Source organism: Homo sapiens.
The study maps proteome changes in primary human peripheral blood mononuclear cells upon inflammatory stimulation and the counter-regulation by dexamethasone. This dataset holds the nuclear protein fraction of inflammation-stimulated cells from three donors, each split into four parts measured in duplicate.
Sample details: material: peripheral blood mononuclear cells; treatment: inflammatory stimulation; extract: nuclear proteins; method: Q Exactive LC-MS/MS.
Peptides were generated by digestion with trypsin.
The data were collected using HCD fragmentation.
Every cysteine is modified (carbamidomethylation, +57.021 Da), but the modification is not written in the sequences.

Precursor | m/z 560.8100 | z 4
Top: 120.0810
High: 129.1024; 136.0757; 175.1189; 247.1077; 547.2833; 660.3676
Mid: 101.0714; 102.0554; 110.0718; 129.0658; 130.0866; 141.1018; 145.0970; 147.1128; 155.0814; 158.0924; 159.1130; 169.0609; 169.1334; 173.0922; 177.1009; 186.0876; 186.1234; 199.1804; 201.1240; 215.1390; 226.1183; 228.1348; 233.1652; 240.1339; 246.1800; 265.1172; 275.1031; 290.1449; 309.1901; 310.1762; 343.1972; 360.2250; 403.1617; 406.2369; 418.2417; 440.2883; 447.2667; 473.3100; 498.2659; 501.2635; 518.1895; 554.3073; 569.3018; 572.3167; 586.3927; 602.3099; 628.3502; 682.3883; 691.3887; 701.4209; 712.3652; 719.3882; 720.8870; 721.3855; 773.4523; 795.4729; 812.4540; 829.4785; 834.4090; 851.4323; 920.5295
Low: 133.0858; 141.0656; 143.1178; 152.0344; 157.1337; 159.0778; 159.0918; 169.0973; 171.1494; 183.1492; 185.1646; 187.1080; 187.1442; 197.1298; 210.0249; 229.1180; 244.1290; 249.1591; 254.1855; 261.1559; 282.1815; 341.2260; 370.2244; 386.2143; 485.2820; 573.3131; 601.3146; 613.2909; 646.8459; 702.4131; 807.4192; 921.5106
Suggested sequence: RLASGSFDKTASVFLLEKDR
Certainty: 90%
Competing matches: none close
Modifications: none
Molecular formula: C99H162N28O31
Calculated monoisotopic mass: 2239.1961 Da
Error: +6.6 ppm
Bond coverage: 12 of 19
Annotated peaks: 175.12: y1, 290.14: y2, 418.24: y3, 547.28: y4, 660.37: y5, 773.45: y6, 920.53: y7, 341.23: b3, 485.28: b5, 572.32: b6, 719.39: b7, 834.41: b8, 158.09: y1-NH3, 554.31: b6-H2O, 602.31: b12-H2O++, 691.39: a7, 473.31: internal VFLL, 102.06: immonium E, 120.08: immonium F